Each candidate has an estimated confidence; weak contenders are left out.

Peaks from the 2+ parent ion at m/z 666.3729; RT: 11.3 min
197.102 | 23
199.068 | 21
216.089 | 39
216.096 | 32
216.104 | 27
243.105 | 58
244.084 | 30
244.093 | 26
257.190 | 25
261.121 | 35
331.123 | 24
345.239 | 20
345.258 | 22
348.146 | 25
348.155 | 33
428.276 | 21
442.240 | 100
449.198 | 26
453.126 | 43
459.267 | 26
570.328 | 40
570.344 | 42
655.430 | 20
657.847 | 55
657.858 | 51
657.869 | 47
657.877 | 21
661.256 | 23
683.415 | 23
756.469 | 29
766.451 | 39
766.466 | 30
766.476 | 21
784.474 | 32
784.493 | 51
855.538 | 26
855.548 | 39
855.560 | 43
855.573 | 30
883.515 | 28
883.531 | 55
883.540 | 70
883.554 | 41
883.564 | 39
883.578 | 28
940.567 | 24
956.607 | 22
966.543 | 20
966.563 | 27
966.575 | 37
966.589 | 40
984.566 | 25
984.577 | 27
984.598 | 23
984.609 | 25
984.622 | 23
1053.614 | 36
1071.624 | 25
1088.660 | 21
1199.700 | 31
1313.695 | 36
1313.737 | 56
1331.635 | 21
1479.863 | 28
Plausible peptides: {"GRLDKLTVTSQN": "99%"}
Modified residues: none
Elemental formula: C55H98N18O20
Calculated mass: 1330.7205 Da
Bond coverage: 8 of 11
Protein: HLA class II histocompatibility antigen gamma chain (CD74, P04233)
Residues: 76-87
Species: Homo sapiens
Observed mass: 1330.731 Da
Assignments: 197.102 = b2-17 | 243.105 = y2-18 | 244.093 = y2-17 | 261.121 = y2 | 331.123 = y3-17 | 348.155 = y3 | 442.240 = b4 | 449.198 = y4 | 570.328 = b5 | 655.430 = a6 | 657.858 = parent-17(2+) | 683.415 = b6 | 756.469 = a7 | 766.451 = b7-18 | 784.474 = b7 | 855.548 = a8 | 883.540 = b8 | 966.575 = b9-18 | 984.577 = b9 | 1053.614 = b10-18 | 1071.624 = b10 | 1199.700 = b11

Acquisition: Source species: Homo sapiens. Experimental condition: run type: fraction series; strain: IHW09075; material: HLA-homozygous B lymphoblastoid cells; medium: RPMI with 15% fetal bovine serum and sodium pyruvate; extract: HLA-DQ-bound peptides (SPVL3 antibody affinity eluate); fraction: RP-HPLC fraction 18. No protease was used to prepare these peptides. What were the spectra measured on? TripleTOF 5600.